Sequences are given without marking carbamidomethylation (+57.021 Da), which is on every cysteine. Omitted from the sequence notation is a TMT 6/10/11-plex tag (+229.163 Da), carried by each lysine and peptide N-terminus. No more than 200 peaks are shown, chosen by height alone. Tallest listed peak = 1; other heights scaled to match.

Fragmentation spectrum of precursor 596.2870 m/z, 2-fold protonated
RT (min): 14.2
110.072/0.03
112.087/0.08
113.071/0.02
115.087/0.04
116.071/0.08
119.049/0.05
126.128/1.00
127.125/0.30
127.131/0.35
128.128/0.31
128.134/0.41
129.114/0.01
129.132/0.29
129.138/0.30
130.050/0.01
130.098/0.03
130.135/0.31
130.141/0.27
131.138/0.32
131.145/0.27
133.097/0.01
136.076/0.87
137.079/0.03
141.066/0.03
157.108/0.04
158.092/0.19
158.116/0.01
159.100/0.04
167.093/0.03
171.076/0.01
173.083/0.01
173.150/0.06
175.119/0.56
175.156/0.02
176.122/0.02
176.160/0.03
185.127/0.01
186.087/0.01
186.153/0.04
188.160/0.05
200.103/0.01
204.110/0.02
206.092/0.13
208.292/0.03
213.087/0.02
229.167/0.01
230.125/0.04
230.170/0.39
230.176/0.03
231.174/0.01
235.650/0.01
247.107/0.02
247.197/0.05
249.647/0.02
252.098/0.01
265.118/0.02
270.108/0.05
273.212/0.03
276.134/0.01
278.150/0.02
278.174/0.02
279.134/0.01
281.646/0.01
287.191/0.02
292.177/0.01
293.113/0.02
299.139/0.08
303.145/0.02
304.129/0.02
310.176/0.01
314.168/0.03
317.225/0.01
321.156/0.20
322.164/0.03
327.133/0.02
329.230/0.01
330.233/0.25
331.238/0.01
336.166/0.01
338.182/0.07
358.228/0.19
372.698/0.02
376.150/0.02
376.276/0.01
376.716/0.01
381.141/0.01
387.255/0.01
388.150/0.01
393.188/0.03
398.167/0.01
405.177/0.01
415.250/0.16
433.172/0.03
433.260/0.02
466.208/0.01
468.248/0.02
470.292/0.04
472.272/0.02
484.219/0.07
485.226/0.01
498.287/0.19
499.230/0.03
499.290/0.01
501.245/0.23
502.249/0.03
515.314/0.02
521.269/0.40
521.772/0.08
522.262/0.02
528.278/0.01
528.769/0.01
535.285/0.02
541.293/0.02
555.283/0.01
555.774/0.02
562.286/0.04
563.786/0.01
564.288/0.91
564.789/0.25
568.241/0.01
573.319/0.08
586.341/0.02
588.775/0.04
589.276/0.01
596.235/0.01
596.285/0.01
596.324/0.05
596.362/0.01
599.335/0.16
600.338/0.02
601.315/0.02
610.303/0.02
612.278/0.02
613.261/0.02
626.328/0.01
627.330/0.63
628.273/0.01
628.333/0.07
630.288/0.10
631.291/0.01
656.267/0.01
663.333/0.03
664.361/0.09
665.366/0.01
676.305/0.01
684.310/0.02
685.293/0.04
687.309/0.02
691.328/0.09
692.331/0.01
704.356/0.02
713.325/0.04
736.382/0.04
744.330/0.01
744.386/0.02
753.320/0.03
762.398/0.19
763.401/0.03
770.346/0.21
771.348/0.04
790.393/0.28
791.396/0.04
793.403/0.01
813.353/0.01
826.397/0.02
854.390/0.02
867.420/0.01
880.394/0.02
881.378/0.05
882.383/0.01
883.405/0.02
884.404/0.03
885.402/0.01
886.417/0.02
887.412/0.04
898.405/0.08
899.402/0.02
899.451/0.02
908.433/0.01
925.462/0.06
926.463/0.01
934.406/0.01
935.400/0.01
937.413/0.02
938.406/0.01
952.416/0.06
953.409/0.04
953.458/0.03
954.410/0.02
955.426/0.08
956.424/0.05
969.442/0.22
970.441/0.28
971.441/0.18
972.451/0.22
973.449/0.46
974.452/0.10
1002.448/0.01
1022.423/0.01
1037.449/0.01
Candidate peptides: {"QGM[+15.9949]EYYR": "99%"}
Modifications: oxidation on M3 | Calculated mass: 1190.5593 Da | Precursor mass error: +0.1 ppm | Matched intensity: 65% | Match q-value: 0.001 | Organism: Homo sapiens | Precursor neutral mass: 1190.559 Da | Stretches of unproven order: none
Fragment ions: 112.087 = immonium R-NH3, 126.128 = reporter ion, 127.125 = reporter ion, 127.131 = reporter ion, 128.128 = reporter ion, 128.134 = reporter ion, 129.114 = immonium R, 129.132 = reporter ion, 129.138 = reporter ion, 130.135 = reporter ion, 130.141 = reporter ion, 131.138 = reporter ion, 131.145 = reporter ion, 136.076 = immonium Y, 137.079 = immonium Y iso1, 157.108 = y1-H2O+, 158.092 = y1-NH3+, 175.119 = y1+, 176.122 = y1+ iso1, 230.170 = intact tag, 231.174 = intact tag iso1, 321.156 = y2-NH3+, 330.233 = a1+, 331.238 = a1+ iso1, 338.182 = y2+, 358.228 = b1+, 387.255 = a2+, 415.250 = b2+, 484.219 = y3-NH3+, 485.226 = y3-NH3+ iso1, 498.287 = b3-CH4SO+, 499.290 = b3-CH4SO+ iso1, 501.245 = y3+, 502.249 = y3+ iso1, 562.286 = b3+, 564.288 = prec-CH4SO++, 564.789 = prec-CH4SO++ iso1, 596.285 = prec++, 612.278 = y4-H2O+, 613.261 = y4-NH3+, 627.330 = b4-CH4SO+, 628.333 = b4-CH4SO+ iso1, 630.288 = y4+, 631.291 = y4+ iso1, 663.333 = a4+, 691.328 = b4+, 692.331 = b4+ iso1, 713.325 = y5-CH4SO+, 770.346 = y6-CH4SO+, 771.348 = y6-CH4SO+ iso1, 790.393 = b5-CH4SO+, 791.396 = b5-CH4SO+ iso1, 826.397 = a5+, 854.390 = b5+, 953.458 = b6-CH4SO+

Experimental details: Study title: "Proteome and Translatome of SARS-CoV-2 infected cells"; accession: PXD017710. The sample derives from Homo sapiens. Sample conditions: run type: fraction series; material: cells; fraction: 2. The protease used was trypsin. The instrument was Q Exactive HF, and the fragmentation method was HCD.